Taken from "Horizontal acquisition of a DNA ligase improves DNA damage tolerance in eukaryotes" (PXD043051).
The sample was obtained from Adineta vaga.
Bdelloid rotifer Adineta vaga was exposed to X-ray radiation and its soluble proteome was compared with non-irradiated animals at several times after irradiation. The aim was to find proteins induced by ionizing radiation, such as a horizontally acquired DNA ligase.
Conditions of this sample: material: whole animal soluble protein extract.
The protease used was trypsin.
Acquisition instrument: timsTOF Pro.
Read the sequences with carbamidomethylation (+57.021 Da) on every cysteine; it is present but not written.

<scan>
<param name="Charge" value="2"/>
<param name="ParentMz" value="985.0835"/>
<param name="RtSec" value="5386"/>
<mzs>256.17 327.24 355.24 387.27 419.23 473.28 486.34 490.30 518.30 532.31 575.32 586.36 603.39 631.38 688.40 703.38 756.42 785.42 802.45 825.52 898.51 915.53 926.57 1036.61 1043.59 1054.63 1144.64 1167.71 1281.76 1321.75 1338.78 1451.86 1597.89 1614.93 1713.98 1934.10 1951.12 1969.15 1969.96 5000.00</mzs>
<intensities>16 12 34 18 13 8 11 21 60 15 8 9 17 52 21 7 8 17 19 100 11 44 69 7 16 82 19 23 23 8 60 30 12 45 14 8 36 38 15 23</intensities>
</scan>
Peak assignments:
  387.27 y3
  486.34 y4
  825.52 y7
  926.57 y8
  1054.63 y9
  1167.71 y10
  1281.76 y11
  1338.78 y12
  1451.86 y13
  1614.93 y14
  1713.98 y15
  256.17 b3
  355.24 b4
  518.30 b5
  631.38 b6
  688.40 b7
  802.45 b8
  915.53 b9
  1043.59 b10
  1144.64 b11
  1036.61 y9-18
  1321.75 y12-17
  1597.89 y14-17
  785.42 b8-17
  898.51 b9-17
  327.24 a4
  490.30 a5
  603.39 a6
  1969.15 p
Best hit: AALVYLGNLQTPELVVLR
Certainty: almost certain
Mods: none
Formula: C91H153N23O25
Calculated mass: 1968.1408 Da
Error: +5.9 ppm
Matched intensity: 86%
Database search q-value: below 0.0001
Precursor neutral mass: 1968.152 Da
Residues whose order the peaks leave open: A1-L3, P12-L14, V16-R18